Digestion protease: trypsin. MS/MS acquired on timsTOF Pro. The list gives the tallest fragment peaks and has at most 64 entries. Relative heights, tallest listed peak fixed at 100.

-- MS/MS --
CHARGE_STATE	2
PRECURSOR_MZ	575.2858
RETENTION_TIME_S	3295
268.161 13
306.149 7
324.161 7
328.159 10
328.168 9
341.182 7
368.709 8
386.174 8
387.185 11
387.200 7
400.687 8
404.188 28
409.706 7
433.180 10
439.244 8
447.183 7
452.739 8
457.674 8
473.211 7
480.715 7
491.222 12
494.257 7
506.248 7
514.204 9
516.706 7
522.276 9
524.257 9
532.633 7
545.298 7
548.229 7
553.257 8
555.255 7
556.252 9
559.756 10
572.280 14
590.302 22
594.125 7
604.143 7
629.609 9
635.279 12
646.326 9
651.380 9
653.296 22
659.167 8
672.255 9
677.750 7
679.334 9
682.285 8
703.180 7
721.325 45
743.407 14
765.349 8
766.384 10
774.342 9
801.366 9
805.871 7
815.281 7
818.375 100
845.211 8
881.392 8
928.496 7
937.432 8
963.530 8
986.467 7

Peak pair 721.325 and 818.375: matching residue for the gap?
gap=97.050; residue=proline (P); residue mass=97.053

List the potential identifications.
AFLPMVSHTF
Chance of being right: 99%

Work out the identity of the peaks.
404.188 [y3], 491.222 [y4], 721.325 [y6], 818.375 [y7], 386.174 [y3-H2O], 473.211 [y4-H2O], 572.280 [y5-H2O], 400.687 [y7-H2O²⁺], 324.161 [internal VSH], 328.168 [internal PMV], 653.296 [internal PMVSHT]

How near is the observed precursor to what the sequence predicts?
The calculated m/z is 575.2917, so the error is -10.3 ppm.

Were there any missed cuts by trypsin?
Count: 0.